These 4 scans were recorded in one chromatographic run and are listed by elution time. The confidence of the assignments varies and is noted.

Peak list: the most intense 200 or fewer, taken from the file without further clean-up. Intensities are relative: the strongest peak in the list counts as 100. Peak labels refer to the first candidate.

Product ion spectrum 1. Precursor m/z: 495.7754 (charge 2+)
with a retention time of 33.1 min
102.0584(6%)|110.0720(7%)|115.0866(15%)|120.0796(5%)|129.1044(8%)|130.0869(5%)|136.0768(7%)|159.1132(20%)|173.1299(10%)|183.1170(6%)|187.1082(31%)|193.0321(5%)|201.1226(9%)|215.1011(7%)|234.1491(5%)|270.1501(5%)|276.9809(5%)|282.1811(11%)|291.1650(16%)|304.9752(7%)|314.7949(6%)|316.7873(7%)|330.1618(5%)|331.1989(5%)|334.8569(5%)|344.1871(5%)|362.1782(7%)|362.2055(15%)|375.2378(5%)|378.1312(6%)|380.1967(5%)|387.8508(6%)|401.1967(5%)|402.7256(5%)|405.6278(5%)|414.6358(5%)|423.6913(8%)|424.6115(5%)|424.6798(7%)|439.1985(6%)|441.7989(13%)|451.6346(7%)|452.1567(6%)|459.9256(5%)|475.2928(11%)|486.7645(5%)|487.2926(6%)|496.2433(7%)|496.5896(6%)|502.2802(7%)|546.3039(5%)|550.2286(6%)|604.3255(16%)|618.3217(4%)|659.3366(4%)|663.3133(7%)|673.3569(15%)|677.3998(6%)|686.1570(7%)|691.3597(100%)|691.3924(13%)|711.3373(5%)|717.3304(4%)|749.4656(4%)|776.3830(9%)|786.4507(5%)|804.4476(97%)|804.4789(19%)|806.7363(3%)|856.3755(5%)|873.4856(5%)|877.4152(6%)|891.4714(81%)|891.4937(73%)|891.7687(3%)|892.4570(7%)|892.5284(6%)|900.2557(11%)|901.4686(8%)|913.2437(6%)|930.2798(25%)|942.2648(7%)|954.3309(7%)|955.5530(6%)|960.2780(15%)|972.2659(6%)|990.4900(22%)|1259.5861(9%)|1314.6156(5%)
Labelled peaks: 130.0869 (y1-NH3+), 159.1132 (a2+), 173.1299 (int SL-CO), 187.1082 (b2+), 201.1226 (int SL), 234.1491 (y2+), 282.1811 (b3-H2O+), 291.1650 (y3+), 344.1871 (y4-H2O+), 362.2055 (y4+), 402.7256 (y8++), 486.7645 (parent-H2O++), 604.3255 (y6+), 673.3569 (y7-H2O+), 691.3597 (y7+), 786.4507 (y8-H2O+), 804.4476 (y8+), 891.4714 (y9+)
Candidate sequences:
#1 VSLSE[Methyl]VAGSK (likely)

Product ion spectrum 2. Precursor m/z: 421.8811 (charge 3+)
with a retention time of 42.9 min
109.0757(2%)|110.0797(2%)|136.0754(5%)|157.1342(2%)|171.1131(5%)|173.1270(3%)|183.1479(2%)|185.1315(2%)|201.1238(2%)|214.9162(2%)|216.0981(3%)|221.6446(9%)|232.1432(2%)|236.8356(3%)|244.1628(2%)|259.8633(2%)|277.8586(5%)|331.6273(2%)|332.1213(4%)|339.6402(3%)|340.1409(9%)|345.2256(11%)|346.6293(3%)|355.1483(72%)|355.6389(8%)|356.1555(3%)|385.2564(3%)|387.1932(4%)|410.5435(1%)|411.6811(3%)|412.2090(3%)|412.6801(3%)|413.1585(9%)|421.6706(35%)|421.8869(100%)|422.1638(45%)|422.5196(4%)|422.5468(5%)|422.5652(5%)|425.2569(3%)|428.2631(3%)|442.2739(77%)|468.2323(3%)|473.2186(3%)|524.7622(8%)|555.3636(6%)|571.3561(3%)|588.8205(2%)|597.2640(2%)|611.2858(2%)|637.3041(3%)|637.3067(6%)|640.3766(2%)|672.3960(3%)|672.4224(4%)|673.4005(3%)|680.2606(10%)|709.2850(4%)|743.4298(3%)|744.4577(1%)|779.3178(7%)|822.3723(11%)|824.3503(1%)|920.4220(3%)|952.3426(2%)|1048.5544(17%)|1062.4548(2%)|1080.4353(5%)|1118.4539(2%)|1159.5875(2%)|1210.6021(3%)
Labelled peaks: 216.0981 (b2+), 221.6446 (y4++), 232.1432 (y2+), 345.2256 (y3+), 421.8869 (parent+++), 425.2569 (y4-NH3+), 442.2739 (b4+), 468.2323 (y8++), 555.3636 (y5+), 588.8205 (y10++), 709.2850 (b6+), 822.3723 (b7+), 1048.5544 (y9+), 1159.5875 (y10-NH3+)
Candidate sequences:
#1 SQIINDLPLGR + a calcium ion in place of two protons (+37.947 Da) (site open) (probable)

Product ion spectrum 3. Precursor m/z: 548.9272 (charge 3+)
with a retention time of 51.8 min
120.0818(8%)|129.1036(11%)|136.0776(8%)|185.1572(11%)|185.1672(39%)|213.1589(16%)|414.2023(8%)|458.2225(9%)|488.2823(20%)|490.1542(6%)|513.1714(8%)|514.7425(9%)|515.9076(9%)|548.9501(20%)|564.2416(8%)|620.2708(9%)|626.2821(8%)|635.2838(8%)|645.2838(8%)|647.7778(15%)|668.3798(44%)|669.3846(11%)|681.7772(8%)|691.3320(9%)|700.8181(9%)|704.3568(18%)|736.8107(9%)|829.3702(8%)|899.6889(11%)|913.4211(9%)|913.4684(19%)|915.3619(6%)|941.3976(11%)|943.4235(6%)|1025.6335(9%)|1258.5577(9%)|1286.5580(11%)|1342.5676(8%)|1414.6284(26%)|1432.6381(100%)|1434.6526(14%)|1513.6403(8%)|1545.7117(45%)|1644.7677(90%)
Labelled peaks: 136.0776 (immonium Y), 185.1672 (a2+), 213.1589 (b2+), 488.2823 (y4+), 515.9076 (y13+++), 626.2821 (y11-H2O++), 635.2838 (y11++), 704.3568 (y6+), 1258.5577 (a11+), 1286.5580 (b11+), 1414.6284 (y12-H2O+), 1432.6381 (y12+), 1545.7117 (y13+), 1644.7677 (parent+)
Candidate sequences:
#1 VLYEIEGVSEELAR, carrying a calcium ion in place of two protons (+37.947 Da) at an undetermined site (possible)

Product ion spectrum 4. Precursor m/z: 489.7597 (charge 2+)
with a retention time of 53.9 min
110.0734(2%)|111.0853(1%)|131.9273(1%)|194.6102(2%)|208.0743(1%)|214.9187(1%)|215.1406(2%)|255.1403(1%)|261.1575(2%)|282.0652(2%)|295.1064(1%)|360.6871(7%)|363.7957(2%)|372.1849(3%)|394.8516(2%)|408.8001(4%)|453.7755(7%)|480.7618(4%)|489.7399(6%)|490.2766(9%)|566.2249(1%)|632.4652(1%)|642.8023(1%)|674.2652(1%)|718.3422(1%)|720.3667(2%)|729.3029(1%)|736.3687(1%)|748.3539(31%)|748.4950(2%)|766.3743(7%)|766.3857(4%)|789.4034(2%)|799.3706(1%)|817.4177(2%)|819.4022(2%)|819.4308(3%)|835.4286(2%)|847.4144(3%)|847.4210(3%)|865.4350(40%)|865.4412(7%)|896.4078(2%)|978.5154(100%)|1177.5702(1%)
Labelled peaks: 480.7618 (parent-H2O++), 748.3539 (b7+), 766.3743 (y7+), 819.4308 (a8+), 847.4210 (b8+), 865.4350 (y8+), 978.5154 (parent+)
Candidate sequences:
#1 IVSLAPEVL + a calcium ion in place of two protons (+37.947 Da) (site open) (probable)

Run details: Proteins were cut into peptides with trypsin. Which instrument? Orbitrap Fusion.